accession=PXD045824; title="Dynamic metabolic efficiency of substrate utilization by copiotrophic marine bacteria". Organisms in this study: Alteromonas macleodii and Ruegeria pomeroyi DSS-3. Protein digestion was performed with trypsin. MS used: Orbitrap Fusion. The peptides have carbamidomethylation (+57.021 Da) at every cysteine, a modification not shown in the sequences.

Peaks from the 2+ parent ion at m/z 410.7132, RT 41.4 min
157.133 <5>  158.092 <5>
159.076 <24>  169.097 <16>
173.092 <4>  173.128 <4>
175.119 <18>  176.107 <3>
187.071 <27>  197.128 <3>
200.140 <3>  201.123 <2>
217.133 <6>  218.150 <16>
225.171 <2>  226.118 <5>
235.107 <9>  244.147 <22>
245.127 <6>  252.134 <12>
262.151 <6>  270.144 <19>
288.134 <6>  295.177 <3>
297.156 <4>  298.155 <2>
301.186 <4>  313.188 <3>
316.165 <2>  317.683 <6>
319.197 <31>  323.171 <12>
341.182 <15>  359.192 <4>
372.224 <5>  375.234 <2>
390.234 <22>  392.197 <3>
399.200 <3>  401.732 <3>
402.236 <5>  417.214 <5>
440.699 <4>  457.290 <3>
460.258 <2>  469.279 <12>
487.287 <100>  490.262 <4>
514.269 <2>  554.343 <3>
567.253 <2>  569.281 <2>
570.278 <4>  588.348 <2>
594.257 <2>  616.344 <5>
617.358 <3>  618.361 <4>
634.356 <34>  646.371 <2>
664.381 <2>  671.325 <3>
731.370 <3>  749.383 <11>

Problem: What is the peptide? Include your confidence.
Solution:
1) ADFPATAK, 99%

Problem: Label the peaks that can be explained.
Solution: [(159.076, "a2"), (169.097, "PA internal"), (173.092, "AT internal"), (187.071, "b2"), (200.140, "y2-H2O"), (201.123, "y2-NH3"), (217.133, "FP-CO internal"), (218.150, "y2"), (244.147, "y5²⁺"), (245.127, "FP internal"), (252.134, "PAT-H2O internal"), (270.144, "PAT internal"), (301.186, "y3-H2O"), (316.165, "FPA internal"), (317.683, "y6²⁺"), (319.197, "y3"), (341.182, "PATA internal"), (372.224, "y4-H2O"), (390.234, "y4"), (417.214, "FPAT internal"), (469.279, "y5-H2O"), (487.287, "y5"), (616.344, "y6-H2O"), (634.356, "y6"), (731.370, "y7-H2O"), (749.383, "y7")]

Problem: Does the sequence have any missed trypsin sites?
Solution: Zero missed sites.

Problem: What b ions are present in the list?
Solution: b2.

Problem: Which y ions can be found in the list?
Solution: y2, y3, y4, y5, y6 and y7.